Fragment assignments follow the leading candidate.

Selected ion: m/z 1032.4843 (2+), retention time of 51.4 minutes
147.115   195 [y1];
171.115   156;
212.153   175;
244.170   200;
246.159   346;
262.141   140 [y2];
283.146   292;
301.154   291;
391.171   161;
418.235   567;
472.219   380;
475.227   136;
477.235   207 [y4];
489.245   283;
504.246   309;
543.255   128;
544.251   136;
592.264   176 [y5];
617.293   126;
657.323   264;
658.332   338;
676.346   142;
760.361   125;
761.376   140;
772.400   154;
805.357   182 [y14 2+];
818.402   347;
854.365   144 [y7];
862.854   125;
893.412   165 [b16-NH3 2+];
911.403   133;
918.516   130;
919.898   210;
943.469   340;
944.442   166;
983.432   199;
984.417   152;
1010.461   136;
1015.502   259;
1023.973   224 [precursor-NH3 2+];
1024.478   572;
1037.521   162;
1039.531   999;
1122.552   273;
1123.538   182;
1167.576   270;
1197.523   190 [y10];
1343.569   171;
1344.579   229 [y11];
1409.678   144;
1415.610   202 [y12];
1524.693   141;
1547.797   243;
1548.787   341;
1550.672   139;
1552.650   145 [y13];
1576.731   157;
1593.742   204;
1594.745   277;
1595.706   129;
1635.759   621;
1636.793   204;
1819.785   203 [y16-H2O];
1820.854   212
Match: ILNNGHAFN(+0.98)VEFDDSQDK
Chance of being right: 0.85
Matched intensity: 16% | Bonds covered: 10 of 17 | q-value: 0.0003 | Protein: Carbonic anhydrase 2 (CA2, P00918) | Organism: Homo sapiens | Precursor neutral mass: 2062.954 Da

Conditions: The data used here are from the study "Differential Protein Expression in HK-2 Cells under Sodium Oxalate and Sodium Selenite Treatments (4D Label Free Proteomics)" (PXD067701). In terms of species, the sample is from Homo sapiens. Sample details: strain: HK-2; material: cells; treatment: sodium oxalate. Peptides were produced with trypsin as the protease. The fragmentation method was HCD, and the measurements were made on Q Exactive.